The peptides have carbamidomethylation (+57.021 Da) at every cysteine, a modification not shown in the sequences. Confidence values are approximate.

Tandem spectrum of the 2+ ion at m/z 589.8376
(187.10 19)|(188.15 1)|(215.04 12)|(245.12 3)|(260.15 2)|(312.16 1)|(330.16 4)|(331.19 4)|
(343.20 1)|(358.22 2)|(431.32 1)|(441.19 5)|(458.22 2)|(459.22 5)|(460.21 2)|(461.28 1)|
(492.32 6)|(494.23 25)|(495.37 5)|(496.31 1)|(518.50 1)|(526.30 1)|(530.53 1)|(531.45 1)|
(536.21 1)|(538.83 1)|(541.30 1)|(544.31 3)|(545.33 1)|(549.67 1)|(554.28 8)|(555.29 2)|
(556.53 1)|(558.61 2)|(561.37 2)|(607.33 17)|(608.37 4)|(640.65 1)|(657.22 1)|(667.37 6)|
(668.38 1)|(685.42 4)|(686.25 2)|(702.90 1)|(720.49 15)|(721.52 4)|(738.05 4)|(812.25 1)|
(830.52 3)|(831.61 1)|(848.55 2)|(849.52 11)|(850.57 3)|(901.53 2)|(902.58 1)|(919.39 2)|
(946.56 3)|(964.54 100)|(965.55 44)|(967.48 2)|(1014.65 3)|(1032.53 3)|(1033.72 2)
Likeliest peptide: TIDEILYAIK (prob. 99%)
Modifications: none
Error: +1.0 ppm
Matched intensity: 86%
Backbone bonds with an ion: 8 of 9
Protein: Uncharacterized protein (mhp487, Q600G8)
Position in protein: 139-148
Protein's organism: Mesomycoplasma hyopneumoniae
Observed mass: 1177.661 Da
Labelled peaks: 964.54 = y8 | 965.55 = y8 iso1 | 494.23 = y4 | 187.10 = a2 | 607.33 = y5 | 720.49 = y6 | 215.04 = b2 | 849.52 = y7 | 554.28 = b5-H2O | 667.37 = b6-H2O | 459.22 = b4 | 495.37 = y4 iso1 | 441.19 = b4-H2O | 331.19 = y3 | 721.52 = y6 iso1 | 685.42 = b6 | 608.37 = y5 iso1 | 330.16 = b3 | 830.52 = b7-H2O | 544.31 = a5 | 850.57 = y7 iso1 | 1032.53 = b9 | 1014.65 = b9-H2O | 946.56 = y8-H2O | 919.39 = b8 | 555.29 = b5-H2O iso1 | 1033.72 = b9 iso1 | 686.25 = b6 iso1 | 460.21 = b4 iso1 | 831.61 = b7-H2O iso1 | 668.38 = b6-H2O iso1

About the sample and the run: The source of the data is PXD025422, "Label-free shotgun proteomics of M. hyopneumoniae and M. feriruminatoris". The study covers Mesomycoplasma hyopneumoniae 232 and Mycoplasma feriruminatoris. Whole-proteome label-free shotgun comparison of a slow-growing mycoplasma (M. hyopneumoniae) and a fast-growing one (M. feriruminatoris) to study proteome features linked to growth rate. Cells of each species were grown in their own medium, lysed with urea or SDS buffer, with two biological replicates per condition and species. Conditions of this sample: strain: 232; material: cells; medium: Hayflick medium without glucose with 0.5% sodium pyruvate; time: 48 h growth. Proteins were cut into peptides with trypsin. Fragment spectra were generated by CID and measured on LTQ Orbitrap Velos. Low-resolution MS/MS; allow 0.5 m/z on fragment masses.